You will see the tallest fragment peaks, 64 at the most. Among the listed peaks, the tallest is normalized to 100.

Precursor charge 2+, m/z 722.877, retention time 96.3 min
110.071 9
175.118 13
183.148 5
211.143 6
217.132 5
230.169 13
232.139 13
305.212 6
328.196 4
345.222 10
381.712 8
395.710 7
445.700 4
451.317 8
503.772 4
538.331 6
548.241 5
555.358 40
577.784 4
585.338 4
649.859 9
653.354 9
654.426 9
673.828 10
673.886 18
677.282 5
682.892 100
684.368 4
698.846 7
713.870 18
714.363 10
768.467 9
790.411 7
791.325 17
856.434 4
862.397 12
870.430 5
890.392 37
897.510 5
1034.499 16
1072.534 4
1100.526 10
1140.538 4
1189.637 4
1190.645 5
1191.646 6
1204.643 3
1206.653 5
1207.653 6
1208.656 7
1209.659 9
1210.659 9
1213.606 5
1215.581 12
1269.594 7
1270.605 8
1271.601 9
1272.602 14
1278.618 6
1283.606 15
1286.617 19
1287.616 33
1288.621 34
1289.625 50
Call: [+304.2071]-Y[+79.9663]ENVPLIGR (prob. 99%)
Calculated monoisotopic mass: 1443.7448 Da; Bond coverage: 7 of 8; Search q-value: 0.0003; Observed mass: 1443.739 Da; Stretches of unproven order: P5-L6
Peak identities:
y1: 175.118
y2: 232.139
y3: 345.222
y5: 555.358
y6: 654.426
y7: 768.467
y8: 897.510
b1: 548.241
b2: 677.282
b3: 791.325
b4: 890.392
b6: 1100.526
b7: 1213.606
y3-NH3: 328.196
y5-NH3: 538.331
a4: 862.397
a6: 1072.534
prec-H3PO4 2+: 673.886
prec-H2O 2+: 713.870
prec-NH3 2+: 714.363
whole tag: 305.212

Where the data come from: Experimental condition: fraction: 6. Proteins were cut into peptides with trypsin. Peptides were fragmented with HCD.